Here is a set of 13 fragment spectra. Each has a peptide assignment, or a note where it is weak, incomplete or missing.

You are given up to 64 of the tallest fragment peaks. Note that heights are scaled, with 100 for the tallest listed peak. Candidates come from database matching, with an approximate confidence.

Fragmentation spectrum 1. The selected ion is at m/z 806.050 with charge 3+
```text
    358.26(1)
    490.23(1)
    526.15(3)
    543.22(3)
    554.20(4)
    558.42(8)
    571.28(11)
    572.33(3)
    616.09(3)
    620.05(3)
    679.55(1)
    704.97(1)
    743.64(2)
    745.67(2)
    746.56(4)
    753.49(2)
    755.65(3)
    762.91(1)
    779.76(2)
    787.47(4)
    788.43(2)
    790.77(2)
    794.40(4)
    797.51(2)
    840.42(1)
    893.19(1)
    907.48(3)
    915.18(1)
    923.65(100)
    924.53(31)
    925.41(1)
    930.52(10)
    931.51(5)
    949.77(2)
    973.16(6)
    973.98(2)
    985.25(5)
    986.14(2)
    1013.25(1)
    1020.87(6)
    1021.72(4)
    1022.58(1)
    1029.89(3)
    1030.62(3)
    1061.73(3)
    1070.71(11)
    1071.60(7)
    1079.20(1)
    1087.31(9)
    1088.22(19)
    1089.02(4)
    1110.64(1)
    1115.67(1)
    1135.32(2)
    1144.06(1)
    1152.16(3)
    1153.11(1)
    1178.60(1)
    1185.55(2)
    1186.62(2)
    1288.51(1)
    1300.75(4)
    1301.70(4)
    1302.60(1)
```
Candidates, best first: unassigned

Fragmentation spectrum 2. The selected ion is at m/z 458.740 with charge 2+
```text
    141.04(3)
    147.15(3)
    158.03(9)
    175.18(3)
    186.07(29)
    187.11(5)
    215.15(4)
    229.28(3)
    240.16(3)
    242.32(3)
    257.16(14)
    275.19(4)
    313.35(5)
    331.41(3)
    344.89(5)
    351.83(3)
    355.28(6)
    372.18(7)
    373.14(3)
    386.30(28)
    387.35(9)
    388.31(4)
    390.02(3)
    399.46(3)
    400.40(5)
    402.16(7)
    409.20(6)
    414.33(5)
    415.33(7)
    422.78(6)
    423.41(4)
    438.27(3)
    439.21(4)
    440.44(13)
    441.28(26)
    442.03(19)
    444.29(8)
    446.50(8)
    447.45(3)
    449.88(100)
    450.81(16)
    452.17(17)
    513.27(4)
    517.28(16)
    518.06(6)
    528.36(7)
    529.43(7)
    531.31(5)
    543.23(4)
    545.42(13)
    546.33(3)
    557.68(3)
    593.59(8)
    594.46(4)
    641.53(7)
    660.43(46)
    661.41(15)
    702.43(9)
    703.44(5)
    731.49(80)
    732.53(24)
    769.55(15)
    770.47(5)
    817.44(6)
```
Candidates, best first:
* NAADTPISK: 0.90
Mods: none
Elemental formula: C38H65N11O15
Ions assigned: 147.15 y(1); 444.29 y(4); 545.42 y(5); 660.43 y(6); 731.49 y(7); 186.07 b(2); 257.16 b(3); 372.18 b(4); 528.36 y(5)-NH3; 240.16 b(3)-NH3; 158.03 a(2); 449.88 precursor-H2O++; 546.33 y(5) 13C; 661.41 y(6) 13C; 732.53 y(7) 13C

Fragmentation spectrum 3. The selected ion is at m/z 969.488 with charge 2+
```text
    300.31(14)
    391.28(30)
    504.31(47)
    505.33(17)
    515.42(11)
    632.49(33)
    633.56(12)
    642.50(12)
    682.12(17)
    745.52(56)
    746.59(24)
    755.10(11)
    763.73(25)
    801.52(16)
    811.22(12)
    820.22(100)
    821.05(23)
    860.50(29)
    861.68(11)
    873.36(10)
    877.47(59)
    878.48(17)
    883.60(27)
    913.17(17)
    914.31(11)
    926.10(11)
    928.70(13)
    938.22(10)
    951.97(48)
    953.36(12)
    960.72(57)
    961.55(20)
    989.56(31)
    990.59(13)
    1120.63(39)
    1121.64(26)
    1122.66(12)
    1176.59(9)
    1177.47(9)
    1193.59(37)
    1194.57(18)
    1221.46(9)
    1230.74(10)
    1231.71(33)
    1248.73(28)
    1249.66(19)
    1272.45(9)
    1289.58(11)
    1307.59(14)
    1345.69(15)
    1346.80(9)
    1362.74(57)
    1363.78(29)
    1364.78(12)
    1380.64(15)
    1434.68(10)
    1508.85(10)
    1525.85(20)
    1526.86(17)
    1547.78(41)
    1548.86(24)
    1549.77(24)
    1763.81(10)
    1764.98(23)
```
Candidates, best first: not identified

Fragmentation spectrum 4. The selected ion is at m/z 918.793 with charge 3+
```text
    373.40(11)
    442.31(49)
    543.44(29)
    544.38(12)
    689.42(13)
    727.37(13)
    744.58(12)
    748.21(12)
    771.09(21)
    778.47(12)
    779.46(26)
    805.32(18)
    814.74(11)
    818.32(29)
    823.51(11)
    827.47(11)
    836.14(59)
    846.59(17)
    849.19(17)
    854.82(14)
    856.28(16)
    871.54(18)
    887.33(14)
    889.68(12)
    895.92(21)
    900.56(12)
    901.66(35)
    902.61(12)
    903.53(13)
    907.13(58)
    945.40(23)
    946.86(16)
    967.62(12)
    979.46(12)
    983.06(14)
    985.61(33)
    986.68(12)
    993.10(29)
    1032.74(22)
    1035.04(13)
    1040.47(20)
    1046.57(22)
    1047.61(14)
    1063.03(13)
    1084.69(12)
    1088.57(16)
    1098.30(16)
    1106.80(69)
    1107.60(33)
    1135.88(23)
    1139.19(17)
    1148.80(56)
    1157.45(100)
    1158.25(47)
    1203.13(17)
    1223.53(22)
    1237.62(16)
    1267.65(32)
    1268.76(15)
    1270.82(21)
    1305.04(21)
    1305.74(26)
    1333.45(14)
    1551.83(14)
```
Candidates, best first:
* DGTSTSTENFNIAFNAVNTNITPVVK: 0.90
Mods: none
Elemental formula: C119H188N32O43
Ions assigned: 442.31 y(4); 543.44 y(5); 871.54 y(8); 985.61 y(9); 1084.69 y(10); 744.58 y(14)++; 779.46 b(8); 1040.47 b(10); 1267.65 b(12); 836.14 b(16)++; 993.10 b(19)++; 1106.80 b(21)++; 1157.45 b(22)++; 1305.04 b(25)++; 967.62 y(9)-H2O; 849.19 y(16)-H2O++; 544.38 y(5) 13C; 986.68 y(9) 13C; 1268.76 b(12) 13C

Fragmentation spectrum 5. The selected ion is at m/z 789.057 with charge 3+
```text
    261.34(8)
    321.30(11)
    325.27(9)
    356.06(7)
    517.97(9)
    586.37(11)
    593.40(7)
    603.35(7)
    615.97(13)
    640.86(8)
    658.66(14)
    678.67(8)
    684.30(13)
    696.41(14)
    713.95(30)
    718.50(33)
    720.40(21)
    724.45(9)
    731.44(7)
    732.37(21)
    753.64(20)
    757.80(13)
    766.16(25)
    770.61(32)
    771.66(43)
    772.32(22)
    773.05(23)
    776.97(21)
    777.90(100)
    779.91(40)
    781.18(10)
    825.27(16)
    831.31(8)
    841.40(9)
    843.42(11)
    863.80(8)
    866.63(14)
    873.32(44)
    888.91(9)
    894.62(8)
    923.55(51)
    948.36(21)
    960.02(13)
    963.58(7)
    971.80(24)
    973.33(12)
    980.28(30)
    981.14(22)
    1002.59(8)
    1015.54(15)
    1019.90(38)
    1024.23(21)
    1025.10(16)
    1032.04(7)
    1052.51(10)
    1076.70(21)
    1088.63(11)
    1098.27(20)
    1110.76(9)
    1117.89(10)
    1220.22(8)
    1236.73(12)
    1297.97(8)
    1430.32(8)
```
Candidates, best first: none found

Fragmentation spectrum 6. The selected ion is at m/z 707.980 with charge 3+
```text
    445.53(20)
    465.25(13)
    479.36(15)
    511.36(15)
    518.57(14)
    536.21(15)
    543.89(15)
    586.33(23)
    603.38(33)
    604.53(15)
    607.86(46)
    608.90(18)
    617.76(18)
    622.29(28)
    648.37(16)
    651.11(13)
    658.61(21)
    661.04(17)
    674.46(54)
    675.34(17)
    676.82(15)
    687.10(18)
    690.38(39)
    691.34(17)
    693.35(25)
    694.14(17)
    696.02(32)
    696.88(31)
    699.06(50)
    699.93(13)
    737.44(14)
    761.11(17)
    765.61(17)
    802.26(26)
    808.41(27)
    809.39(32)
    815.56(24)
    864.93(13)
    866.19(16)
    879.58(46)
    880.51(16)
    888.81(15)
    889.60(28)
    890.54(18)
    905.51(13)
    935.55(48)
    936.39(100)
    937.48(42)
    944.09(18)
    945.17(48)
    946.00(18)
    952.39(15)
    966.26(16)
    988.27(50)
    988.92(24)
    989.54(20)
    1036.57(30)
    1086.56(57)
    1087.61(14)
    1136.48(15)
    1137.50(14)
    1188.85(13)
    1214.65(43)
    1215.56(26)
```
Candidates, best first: not identified

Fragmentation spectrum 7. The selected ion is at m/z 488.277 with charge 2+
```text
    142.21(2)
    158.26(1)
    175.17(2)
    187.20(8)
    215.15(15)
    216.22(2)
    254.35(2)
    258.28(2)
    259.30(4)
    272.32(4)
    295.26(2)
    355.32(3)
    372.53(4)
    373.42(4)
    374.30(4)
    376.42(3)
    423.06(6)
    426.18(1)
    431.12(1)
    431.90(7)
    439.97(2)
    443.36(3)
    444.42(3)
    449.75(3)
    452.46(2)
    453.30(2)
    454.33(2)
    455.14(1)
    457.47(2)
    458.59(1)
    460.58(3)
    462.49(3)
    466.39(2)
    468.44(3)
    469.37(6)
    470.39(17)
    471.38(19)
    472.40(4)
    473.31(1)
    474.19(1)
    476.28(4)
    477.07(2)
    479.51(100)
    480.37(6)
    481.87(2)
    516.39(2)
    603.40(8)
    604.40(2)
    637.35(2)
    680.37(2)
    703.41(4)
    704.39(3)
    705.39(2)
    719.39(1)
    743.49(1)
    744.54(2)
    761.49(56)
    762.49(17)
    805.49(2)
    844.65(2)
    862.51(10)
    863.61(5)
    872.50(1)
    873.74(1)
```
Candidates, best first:
* ITGTINTQK: 0.85
Mods: none
Elemental formula: C41H74N12O15
Ions assigned: 376.42 y(3); 603.40 y(5); 761.49 y(7); 862.51 y(8); 431.90 y(8)++; 215.15 b(2); 272.32 b(3); 373.42 b(4); 355.32 b(4)-H2O; 468.44 b(5)-H2O; 187.20 a(2); 479.51 precursor-H2O++; 604.40 y(5) 13C; 762.49 y(7) 13C; 863.61 y(8) 13C

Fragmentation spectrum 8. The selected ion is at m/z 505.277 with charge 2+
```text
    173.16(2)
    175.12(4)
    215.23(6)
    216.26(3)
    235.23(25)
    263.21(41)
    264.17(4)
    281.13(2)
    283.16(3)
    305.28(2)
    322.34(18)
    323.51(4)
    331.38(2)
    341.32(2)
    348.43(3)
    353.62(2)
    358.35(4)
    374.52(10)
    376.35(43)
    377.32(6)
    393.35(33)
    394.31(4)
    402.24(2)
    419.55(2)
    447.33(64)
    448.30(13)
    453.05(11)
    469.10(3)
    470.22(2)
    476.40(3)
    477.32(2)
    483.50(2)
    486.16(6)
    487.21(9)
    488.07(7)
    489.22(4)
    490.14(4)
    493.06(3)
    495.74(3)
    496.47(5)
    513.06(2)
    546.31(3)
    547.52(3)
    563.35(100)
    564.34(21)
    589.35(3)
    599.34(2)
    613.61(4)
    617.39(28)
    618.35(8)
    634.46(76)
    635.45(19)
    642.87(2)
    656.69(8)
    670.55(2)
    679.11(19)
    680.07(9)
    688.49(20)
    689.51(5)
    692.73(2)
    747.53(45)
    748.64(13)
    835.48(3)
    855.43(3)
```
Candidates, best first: unknown

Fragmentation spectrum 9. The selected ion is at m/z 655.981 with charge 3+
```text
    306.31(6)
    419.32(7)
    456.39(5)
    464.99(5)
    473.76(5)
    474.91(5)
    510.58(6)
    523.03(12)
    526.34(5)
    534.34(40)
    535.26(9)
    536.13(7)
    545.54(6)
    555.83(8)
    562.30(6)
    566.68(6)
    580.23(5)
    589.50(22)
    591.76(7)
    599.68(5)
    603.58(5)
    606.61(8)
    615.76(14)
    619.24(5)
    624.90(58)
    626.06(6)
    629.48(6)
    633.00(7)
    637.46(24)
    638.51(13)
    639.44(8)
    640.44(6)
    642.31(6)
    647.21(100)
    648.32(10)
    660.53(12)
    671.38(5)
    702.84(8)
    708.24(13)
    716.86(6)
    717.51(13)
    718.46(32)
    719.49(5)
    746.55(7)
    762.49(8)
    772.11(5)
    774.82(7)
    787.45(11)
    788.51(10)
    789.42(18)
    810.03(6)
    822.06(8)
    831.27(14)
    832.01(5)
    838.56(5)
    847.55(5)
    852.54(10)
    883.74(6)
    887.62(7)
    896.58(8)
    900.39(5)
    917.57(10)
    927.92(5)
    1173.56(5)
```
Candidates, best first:
* KALSETDGDMEAAIDLMR: 0.99
Mods: none
Elemental formula: C80H136N22O31S2
Ions assigned: 306.31 y(2); 419.32 y(3); 534.34 y(4); 647.21 y(5); 718.46 y(6); 789.42 y(7); 917.57 b(9); 589.50 b(11)++; 624.90 b(12)++; 660.53 b(13)++; 716.86 b(14)++; 831.27 b(16)++; 896.58 b(17)++; 629.48 y(5)-H2O; 615.76 b(12)-H2O++; 822.06 b(16)-H2O++; 708.24 b(14)-H2O++ or b(14)-NH3++; 535.26 y(4) 13C; 648.32 y(5) 13C

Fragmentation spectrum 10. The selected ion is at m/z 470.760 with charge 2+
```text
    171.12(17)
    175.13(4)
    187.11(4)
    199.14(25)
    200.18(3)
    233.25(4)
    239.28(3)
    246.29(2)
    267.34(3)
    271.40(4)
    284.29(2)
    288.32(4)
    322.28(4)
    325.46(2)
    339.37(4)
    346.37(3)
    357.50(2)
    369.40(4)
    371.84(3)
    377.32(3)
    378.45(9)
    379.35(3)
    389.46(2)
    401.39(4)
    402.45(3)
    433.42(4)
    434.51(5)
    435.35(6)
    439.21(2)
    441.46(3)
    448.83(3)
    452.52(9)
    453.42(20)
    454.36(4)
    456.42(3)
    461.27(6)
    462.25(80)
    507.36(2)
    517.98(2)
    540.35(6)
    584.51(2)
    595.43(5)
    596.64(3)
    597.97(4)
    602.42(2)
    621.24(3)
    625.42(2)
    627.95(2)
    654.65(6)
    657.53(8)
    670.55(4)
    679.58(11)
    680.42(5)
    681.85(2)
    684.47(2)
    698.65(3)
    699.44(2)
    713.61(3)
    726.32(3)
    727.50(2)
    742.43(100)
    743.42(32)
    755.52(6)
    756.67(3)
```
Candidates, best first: unassigned

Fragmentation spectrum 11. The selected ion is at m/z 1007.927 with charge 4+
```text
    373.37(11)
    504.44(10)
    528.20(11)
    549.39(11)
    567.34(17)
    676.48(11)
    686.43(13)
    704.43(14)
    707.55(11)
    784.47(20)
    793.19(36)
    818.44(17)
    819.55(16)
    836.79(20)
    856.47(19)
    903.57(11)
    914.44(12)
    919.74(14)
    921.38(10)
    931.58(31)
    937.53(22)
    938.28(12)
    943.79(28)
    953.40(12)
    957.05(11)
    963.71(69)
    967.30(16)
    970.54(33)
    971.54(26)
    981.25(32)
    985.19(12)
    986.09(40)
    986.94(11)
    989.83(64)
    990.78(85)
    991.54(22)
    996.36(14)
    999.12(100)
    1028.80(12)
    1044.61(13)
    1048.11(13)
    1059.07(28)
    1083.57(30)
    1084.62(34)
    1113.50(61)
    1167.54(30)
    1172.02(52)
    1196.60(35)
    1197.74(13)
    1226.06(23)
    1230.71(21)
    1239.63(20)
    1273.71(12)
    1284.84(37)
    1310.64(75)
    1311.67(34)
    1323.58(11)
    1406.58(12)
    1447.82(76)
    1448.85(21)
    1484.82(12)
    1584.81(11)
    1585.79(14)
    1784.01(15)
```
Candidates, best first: not identified

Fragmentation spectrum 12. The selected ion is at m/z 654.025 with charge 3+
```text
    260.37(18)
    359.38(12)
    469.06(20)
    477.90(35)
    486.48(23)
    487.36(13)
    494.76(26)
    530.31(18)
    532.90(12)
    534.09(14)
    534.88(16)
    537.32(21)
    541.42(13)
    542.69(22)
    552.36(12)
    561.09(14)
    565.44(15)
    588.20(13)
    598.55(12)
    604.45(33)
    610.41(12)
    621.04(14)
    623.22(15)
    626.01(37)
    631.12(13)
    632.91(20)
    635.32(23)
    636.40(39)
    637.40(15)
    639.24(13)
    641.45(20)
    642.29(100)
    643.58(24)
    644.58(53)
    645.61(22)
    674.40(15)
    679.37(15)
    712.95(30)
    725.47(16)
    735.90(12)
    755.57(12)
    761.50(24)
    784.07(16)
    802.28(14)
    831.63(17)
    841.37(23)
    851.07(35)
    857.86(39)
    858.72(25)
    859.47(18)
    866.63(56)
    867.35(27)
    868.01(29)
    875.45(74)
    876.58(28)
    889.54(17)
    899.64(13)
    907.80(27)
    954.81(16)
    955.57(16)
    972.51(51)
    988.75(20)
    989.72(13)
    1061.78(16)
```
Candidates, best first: none found

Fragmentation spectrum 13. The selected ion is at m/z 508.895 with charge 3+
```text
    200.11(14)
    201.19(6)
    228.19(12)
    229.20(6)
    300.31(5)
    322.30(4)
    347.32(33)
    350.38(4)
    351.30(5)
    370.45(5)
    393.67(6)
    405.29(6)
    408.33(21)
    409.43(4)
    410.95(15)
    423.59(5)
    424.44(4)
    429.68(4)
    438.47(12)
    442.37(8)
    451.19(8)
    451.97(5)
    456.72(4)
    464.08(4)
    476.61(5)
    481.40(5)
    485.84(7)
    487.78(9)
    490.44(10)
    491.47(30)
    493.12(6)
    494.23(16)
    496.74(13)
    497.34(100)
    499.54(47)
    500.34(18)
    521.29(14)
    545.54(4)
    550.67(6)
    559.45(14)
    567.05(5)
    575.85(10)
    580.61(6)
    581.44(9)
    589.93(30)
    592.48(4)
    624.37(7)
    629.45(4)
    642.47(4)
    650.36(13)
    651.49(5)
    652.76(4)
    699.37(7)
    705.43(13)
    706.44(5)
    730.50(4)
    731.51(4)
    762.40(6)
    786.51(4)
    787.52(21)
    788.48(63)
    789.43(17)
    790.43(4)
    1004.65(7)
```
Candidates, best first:
* LHLDYGSDNYGDR: 0.55
Ions assigned: 347.32 y(3); 370.45 y(6)++; 642.47 b(5); 699.37 b(6); 350.38 b(6)++; 786.51 b(7); 393.67 b(7)++; 589.93 b(10)++; 499.54 b(9)-H2O++; 442.37 y(8)++ or b(8)-H2O++; 451.19 b(8)++ or a(4)

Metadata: Organisms in this study: Bathymodiolus thermophilus and Bathymodiolus azoricus. The sample: material: gill tissue. The protease here was trypsin. Expect fragment mass errors of up to 0.5 m/z.